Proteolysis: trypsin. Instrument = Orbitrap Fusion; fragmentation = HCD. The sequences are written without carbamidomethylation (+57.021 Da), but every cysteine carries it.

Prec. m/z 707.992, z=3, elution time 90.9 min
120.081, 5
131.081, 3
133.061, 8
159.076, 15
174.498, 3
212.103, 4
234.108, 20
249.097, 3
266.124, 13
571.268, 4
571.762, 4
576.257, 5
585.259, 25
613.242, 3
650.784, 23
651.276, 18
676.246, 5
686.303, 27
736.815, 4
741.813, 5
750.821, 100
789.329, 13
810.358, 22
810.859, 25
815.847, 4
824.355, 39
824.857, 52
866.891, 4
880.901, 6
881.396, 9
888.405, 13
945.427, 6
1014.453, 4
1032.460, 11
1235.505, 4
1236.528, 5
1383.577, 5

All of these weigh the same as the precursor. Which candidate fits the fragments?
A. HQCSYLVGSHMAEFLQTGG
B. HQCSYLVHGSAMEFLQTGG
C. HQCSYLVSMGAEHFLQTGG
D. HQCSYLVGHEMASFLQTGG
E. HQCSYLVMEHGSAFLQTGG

A fits best.

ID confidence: 0.90
Assignments:
750.821 → b13++
824.857 → b14++ 13C
824.355 → b14++
686.303 → b12++
585.259 → b10++
650.784 → b11++
234.108 → y3
159.076 → internal TG
789.329 → b6
888.405 → b7
266.124 → b2
1032.460 → b9
881.396 → b15++ 13C
133.061 → y2
945.427 → b8
880.901 → b15++
676.246 → b5
576.257 → b10-H2O++
741.813 → b13-H2O++
120.081 → F immonium
1014.453 → b9-H2O
815.847 → b14-NH3++
249.097 → b2-NH3
131.081 → internal TG-CO